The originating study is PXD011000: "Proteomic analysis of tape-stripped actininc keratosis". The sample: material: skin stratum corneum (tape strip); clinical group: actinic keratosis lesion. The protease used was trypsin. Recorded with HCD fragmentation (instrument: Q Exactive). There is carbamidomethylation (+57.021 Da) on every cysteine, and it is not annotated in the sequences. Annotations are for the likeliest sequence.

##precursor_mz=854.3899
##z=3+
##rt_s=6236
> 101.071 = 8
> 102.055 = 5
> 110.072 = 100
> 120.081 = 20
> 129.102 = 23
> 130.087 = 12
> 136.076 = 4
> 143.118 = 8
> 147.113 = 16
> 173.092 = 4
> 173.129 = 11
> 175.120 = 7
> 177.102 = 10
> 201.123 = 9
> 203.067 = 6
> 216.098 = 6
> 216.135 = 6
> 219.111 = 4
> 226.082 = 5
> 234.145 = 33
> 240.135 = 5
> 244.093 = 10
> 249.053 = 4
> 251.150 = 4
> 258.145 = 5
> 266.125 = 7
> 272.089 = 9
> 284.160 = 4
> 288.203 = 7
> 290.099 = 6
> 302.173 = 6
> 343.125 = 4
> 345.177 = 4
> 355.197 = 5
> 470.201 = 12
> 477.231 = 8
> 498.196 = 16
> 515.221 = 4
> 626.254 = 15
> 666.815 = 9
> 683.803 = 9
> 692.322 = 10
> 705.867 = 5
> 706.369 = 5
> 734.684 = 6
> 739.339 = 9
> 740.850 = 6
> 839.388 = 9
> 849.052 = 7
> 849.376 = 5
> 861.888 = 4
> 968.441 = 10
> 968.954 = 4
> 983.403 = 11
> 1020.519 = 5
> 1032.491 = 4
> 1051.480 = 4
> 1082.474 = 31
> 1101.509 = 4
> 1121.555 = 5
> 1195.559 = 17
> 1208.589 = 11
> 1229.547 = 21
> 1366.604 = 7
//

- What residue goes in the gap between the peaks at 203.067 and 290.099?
  Subtraction gives 87.032, which matches the residue mass of serine (S) (87.032).

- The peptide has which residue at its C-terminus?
  It is lysine (K).

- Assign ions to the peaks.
  y1 147.11; y2 234.15; y4 477.23; y6 692.32; y7 839.39; y8 968.44; y10 1229.55; y11 1366.60; y11²⁺ 683.80; y17²⁺ 1032.49; b2 203.07; b3 290.10; b5 498.20; b6 626.25; b7 739.34; b9 983.40; b10 1082.47; b11 1195.56; b12²⁺ 666.82; b15²⁺ 861.89; y1-H2O 129.10; y1-NH3 130.09; y2-H2O 216.14; y3-H2O 345.18; y3-H2O²⁺ 173.09; b3-H2O 272.09; b4-H2O 343.13; a5 470.20; int(SQ) 216.10; int(NE-H2O) 226.08; int(NE) 244.09; int(LH) 251.15; int(HQ) 266.13; imm. Q 101.07; imm. E 102.06; imm. H 110.07; imm. F 120.08

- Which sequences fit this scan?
  - SDSAHQIDEVLHFNEFSQNESK | 99%

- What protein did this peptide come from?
  Serpin B12 (SERPINB12, Q96P63), residues 48 to 69.

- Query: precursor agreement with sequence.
  The calculated m/z is 854.3895, so the error is +0.5 ppm.

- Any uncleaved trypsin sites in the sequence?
  It has none.